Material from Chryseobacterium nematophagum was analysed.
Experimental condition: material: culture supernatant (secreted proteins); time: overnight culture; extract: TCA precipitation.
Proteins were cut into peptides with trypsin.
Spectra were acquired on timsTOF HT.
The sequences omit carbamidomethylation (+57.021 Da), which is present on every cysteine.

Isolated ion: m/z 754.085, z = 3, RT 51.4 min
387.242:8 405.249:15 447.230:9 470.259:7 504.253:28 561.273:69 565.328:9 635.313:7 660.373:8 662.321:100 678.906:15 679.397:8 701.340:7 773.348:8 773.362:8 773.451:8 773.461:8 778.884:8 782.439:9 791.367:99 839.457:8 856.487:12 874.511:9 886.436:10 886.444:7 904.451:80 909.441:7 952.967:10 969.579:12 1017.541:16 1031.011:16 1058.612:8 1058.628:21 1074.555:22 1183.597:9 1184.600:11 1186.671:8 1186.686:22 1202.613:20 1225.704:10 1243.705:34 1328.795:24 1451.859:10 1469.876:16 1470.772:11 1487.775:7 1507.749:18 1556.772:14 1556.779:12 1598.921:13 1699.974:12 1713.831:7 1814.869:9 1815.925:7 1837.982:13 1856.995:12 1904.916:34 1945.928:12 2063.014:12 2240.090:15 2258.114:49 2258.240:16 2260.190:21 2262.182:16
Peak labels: 387.242 = b3-18, 405.249 = b3, 447.230 = y4, 470.259 = internal PASIT, 504.253 = y5, 561.273 = y6, 660.373 = b6, 662.321 = y7, 678.906 = b13^2, 773.348 = y8-18, 773.451 = b7, 791.367 = y8, 856.487 = b8-18, 874.511 = b8, 886.436 = y9-18, 904.451 = y9, 969.579 = b9-18, 1017.541 = y10, 1058.628 = b10, 1074.555 = y11, 1184.600 = y12-18, 1186.686 = b11, 1202.613 = y12, 1225.704 = b12-18, 1243.705 = b12, 1451.859 = b14-18, 1469.876 = b14, 1470.772 = y15-17, 1487.775 = y15, 1598.921 = b15, 1699.974 = b16, 1837.982 = y19-18
Candidate: YKIPASITLAQGLLETGGGQSR 99%
Mods: none
Monoisotopic mass: 2259.2223 Da
Matched intensity: 64%
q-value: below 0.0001
Precursor neutral mass: 2259.233 Da